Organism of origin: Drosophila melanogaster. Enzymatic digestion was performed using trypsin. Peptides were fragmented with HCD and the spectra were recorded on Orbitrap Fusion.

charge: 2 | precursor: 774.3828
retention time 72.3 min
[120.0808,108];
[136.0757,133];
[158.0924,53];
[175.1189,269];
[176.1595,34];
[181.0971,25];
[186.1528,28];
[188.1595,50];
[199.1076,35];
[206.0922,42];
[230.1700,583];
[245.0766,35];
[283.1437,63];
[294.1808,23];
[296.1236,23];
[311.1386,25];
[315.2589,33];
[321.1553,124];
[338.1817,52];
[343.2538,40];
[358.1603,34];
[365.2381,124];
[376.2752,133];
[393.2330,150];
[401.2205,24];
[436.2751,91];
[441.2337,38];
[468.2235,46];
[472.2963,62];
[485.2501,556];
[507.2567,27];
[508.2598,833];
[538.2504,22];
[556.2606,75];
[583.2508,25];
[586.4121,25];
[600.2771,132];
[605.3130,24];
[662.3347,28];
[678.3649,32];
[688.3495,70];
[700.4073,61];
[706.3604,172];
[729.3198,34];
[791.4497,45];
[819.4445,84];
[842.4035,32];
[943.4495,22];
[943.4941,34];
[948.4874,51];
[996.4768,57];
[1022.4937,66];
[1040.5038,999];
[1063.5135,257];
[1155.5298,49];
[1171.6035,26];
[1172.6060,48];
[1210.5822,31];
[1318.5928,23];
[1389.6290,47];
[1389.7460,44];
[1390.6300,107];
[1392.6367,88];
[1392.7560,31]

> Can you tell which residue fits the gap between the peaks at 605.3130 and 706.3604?
The gap is 101.0474, which matches threonine (T), residue mass 101.0477.

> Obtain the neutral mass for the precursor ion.
Mass (neutral) 1546.751 Da, computed as (m/z − 1.00728) × 2.

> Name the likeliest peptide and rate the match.
1) (tmt)-YDPTIEDFYR: 99%

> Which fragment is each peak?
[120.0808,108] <Imm-F>;
[136.0757,133] <Imm-Y>;
[158.0924,53] <y1-NH3>;
[175.1189,269] <y1>;
[176.1595,34] <?>;
[181.0971,25] <internal PT-H2O>;
[186.1528,28] <?>;
[188.1595,50] <?>;
[199.1076,35] <internal PT>;
[206.0922,42] <?>;
[230.1700,583] <whole tag>;
[245.0766,35] <internal ED>;
[283.1437,63] <internal FY-CO>;
[294.1808,23] <?>;
[296.1236,23] <?>;
[311.1386,25] <internal FY>;
[315.2589,33] <?>;
[321.1553,124] <y2-NH3>;
[338.1817,52] <y2>;
[343.2538,40] <?>;
[358.1603,34] <internal IED>;
[365.2381,124] <a1>;
[376.2752,133] <?>;
[393.2330,150] <b1>;
[401.2205,24] <?>;
[436.2751,91] <?>;
[441.2337,38] <internal PTIE>;
[468.2235,46] <y3-NH3>;
[472.2963,62] <?>;
[485.2501,556] <y3>;
[507.2567,27] <?>;
[508.2598,833] <b2>;
[538.2504,22] <?>;
[556.2606,75] <internal PTIED>;
[583.2508,25] <y4-NH3>;
[586.4121,25] <?>;
[600.2771,132] <y4>;
[605.3130,24] <b3>;
[662.3347,28] <?>;
[678.3649,32] <a4>;
[688.3495,70] <b4-H2O>;
[700.4073,61] <?>;
[706.3604,172] <b4>;
[729.3198,34] <y5>;
[791.4497,45] <a5>;
[819.4445,84] <b5>;
[842.4035,32] <y6>;
[943.4495,22] <y7>;
[943.4941,34] <?>;
[948.4874,51] <b6>;
[996.4768,57] <?>;
[1022.4937,66] <y8-H2O>;
[1040.5038,999] <y8>;
[1063.5135,257] <b7>;
[1155.5298,49] <y9>;
[1171.6035,26] <?>;
[1172.6060,48] <?>;
[1210.5822,31] <b8>;
[1318.5928,23] <?>;
[1389.6290,47] <?>;
[1389.7460,44] <?>;
[1390.6300,107] <?>;
[1392.6367,88] <?>;
[1392.7560,31] <?>

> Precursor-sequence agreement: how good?
Compared with the calculated m/z (774.3826), the error amounts to +0.2 ppm.

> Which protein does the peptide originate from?
small monomeric GTPase (Rap2l, O96692), residues 32 to 41.

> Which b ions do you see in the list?
b1, b2, b3, b4, b5, b6, b7 and b8.